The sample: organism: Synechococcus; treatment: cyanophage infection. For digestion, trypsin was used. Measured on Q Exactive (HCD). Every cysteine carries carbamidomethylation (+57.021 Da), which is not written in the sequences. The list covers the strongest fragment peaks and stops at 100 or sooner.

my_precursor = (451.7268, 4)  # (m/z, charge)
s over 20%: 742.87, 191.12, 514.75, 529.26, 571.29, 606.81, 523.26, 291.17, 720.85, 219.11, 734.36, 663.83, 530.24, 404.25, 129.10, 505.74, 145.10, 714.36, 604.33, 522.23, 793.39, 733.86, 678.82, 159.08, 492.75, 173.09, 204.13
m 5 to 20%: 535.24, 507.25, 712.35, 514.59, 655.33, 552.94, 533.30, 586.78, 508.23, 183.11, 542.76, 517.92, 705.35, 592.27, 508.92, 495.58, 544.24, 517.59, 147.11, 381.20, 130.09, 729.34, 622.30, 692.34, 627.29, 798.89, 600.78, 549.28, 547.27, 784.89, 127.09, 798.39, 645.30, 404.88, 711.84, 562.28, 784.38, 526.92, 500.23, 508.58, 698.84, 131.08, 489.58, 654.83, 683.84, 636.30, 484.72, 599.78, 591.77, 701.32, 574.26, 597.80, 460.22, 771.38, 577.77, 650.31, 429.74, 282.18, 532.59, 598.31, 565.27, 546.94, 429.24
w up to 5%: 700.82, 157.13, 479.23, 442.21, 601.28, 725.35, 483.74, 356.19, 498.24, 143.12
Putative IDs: unidentified
Neutral mass: 1802.878 Da